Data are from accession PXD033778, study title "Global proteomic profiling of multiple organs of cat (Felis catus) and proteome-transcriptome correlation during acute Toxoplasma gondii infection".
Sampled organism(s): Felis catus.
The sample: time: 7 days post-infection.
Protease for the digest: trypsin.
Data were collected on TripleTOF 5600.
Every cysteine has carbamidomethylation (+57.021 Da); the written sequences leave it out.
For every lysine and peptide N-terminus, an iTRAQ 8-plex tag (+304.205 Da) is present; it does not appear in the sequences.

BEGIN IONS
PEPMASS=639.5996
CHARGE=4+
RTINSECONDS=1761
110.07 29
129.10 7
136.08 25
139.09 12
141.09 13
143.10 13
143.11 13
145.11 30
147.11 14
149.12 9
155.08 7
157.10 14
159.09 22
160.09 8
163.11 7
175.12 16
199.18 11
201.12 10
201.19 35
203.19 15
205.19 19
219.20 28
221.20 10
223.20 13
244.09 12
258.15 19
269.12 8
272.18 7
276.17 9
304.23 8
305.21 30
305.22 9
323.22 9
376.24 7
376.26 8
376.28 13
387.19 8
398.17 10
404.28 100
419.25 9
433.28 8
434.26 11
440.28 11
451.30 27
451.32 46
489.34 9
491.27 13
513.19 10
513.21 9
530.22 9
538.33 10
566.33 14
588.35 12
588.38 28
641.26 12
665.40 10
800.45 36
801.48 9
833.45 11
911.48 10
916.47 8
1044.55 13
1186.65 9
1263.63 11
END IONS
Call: VPGNEDQVIISGLEPDHK (very likely)
PTMs: only the fixed ones | Chemical formula: C98[13C]14H183N29[15N]2O36 | Calculated mass: 2554.3852 Da | Precursor error: -6.2 ppm | Protein's organism: Felis catus | Observed mass: 2554.369 Da
Marked peaks: imm. H = 110.07 | int. PGN = 269.12 | whole tag = 305.21 | a1 = 376.28 | int. PGNE = 398.17 | b1 = 404.28 | y1 = 451.32 | y2 = 588.38 | y4 = 800.45 | y5-H2O = 911.48 | b6 = 916.47 | y8 = 1186.65